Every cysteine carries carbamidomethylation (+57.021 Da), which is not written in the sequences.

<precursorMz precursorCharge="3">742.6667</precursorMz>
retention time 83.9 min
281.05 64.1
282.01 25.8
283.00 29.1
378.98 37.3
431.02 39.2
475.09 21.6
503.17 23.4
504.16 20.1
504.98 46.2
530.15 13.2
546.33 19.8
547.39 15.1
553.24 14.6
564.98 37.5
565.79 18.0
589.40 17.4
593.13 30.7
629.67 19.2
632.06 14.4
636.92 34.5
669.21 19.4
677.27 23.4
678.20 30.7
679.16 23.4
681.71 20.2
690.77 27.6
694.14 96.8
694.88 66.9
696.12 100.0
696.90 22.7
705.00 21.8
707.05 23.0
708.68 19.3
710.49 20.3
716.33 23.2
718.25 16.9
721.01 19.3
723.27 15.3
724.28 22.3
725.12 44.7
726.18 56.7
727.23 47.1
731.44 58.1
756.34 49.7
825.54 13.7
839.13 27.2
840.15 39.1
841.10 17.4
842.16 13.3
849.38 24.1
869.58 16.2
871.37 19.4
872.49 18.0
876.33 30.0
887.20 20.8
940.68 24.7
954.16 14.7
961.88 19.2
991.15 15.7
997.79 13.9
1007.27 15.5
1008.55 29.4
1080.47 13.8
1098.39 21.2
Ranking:
  AMTDCFLDSGPCDPIAQSIK | 99%
Modified residues: only the fixed ones
Monoisotopic mass: 2224.9803 Da
Explained intensity: 30%
Cleavages seen: 11 of 19
Interpreted peaks:
475.09: y4
546.33: y5
564.98: y10++
589.40: b11-H2O++
593.13: y11++
636.92: y12++
678.20: b12++
694.14: y13++
726.18: b6
756.34: y7
839.13: b7
871.37: y8
876.33: b16++
940.68: b17++
954.16: b8
961.88: y17++
1098.39: b10

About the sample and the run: The sample analysed here came from Pieris rapae rapae. Recorded for this sample: health: wild-caught adult male. Proteins were cut into peptides with trypsin. MS instrument: Orbitrap Fusion Lumos | fragmentation: CID. Fragment masses are of low resolution, good to about 0.5 m/z.